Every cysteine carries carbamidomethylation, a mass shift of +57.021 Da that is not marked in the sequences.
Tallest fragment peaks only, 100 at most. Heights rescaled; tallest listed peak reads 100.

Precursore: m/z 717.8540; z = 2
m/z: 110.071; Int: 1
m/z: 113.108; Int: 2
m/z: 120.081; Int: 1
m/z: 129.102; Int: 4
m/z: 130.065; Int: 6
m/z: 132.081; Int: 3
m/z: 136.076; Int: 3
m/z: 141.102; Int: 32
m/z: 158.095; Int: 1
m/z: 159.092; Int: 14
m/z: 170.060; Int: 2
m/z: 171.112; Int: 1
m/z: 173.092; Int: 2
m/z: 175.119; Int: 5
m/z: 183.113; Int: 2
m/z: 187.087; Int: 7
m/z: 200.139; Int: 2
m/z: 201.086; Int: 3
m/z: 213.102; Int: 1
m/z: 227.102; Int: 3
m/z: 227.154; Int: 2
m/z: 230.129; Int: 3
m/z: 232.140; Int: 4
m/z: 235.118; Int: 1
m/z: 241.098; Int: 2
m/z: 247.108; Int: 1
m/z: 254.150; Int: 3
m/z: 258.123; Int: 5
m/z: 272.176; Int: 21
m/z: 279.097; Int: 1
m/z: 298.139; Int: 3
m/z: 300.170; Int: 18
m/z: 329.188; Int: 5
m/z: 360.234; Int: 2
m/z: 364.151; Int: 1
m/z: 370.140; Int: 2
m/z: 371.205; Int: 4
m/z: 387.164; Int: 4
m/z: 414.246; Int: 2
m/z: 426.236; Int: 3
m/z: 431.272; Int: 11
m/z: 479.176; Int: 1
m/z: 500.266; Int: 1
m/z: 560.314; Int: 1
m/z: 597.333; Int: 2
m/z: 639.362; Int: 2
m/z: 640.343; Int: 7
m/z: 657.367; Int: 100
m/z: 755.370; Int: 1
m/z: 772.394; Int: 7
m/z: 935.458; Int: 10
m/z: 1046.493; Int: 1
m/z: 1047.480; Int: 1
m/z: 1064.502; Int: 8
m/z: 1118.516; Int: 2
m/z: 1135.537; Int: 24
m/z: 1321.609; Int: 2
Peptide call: IWAEYDPEAKGR
Reliability: firm, 99%
Other contenders: none
PTMs: none | Molecular formula: C65H95N17O20 | Precursor error: -0.3 ppm | Matched intensity: 79% | Bond coverage: 11 of 11 | Neutral mass: 1433.693 Da | Order taken from the database: none
Matched peaks: imm. Y at 136.076, y1-NH3 at 158.095, imm. W at 159.092, int AE-CO at 173.092, y1 at 175.119, int AK at 200.139, int AE at 201.086, int PE at 227.102, int WA-CO at 230.129, y2 at 232.140, int WA at 258.123, a2 at 272.176, int YD at 279.097, int PEA at 298.139, b2 at 300.170, y6^2+ at 329.188, y3 at 360.234, int AEY at 364.151, b3 at 371.205, int WAE at 387.164, y4-NH3 at 414.246, int PEAK at 426.236, y4 at 431.272, int AEYD at 479.176, y5 at 560.314, y6-H2O at 639.362, y6-NH3 at 640.343, y6 at 657.367, y7-NH3 at 755.370, y7 at 772.394, y8 at 935.458, y9-H2O at 1046.493, y9-NH3 at 1047.480, y9 at 1064.502, y10-NH3 at 1118.516, y10 at 1135.537, y11 at 1321.609

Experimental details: Recorded for this sample: run type: standard. Tandem mass spectra were obtained by HCD. These are synthetic peptides, not a digest.